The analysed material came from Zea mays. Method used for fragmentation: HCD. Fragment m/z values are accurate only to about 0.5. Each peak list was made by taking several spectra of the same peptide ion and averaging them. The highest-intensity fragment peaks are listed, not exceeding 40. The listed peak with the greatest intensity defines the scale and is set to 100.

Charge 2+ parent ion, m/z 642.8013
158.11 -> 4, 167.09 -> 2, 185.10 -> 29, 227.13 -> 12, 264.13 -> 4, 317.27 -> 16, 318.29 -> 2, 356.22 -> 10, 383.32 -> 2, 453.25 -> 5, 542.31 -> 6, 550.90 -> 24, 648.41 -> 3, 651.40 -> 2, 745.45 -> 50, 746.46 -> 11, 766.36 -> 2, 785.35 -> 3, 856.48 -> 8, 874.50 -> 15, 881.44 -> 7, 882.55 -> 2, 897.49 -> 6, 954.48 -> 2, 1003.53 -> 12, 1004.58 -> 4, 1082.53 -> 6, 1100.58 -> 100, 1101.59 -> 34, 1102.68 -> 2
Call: SPPEEPDTDLGK
Confidence: high
Backbone bonds with an ion: 6 of 11 | Order not fixed by the main ion series: S1-P2, D7-D9, L10-K12
Ions assigned: y3 317.27, y6 648.41, y7 745.45, y8 874.50, y9 1003.53, y10 1100.58, y10^2 550.90, b2 185.10, y8-18 856.48, y10-18 1082.53, b2-18 167.09, b3-18 264.13, a4 383.32, y7 M+1 746.46, y9 M+1 1004.58, y10 M+1 1101.59